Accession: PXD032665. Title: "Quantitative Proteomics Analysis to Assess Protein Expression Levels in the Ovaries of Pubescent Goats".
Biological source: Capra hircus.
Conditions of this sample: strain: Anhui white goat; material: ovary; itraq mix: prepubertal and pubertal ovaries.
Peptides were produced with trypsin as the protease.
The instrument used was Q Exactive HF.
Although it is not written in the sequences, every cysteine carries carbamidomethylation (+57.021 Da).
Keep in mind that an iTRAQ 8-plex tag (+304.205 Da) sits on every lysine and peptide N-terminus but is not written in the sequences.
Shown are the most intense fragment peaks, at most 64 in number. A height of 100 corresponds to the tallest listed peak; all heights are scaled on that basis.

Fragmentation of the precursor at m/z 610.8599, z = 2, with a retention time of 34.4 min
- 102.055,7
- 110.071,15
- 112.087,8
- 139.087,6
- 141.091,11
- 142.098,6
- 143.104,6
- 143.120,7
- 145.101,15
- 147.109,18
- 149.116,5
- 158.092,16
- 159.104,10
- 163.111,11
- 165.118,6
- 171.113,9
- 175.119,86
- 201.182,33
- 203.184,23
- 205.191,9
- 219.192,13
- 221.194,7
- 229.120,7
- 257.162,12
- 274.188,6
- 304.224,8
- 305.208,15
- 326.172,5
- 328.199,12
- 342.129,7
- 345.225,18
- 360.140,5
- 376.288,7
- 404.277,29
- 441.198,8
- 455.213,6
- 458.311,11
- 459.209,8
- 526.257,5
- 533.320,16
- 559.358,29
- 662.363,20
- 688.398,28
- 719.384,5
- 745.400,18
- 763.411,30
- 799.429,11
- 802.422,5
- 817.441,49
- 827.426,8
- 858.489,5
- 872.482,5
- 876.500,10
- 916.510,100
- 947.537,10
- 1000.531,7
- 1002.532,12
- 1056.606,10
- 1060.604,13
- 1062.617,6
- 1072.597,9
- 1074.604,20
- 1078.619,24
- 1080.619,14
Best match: VEETIAVR
Chance of being right: 0.99
Competing matches: none in contention
Formula: C46[13C]7H93N14[15N]O17 | Theoretical neutral mass: 1219.7079 Da | Matched intensity: 48% | Cleavages seen: 7 of 7 | Order not fixed by the main ion series: none
Peak annotations: 175.12 y1 | 817.44 y7 | 763.41 b4 | 404.28 b1 | 559.36 y5 | 688.40 y6 | 662.36 b3 | 345.23 y3 | 745.40 b4-H2O | 533.32 b2 | 158.09 y1-NH3 | 257.16 y2-NH3 | 328.20 y3-NH3 | 458.31 y4 | 799.43 y7-H2O | 947.54 b6 | 876.50 b5 | 171.11 AV internal | 112.09 R-NH3 immonium | 102.06 E immonium | 342.13 EET-H2O internal | 376.29 a1 | 274.19 y2 | 360.14 EET internal | 858.49 b5-H2O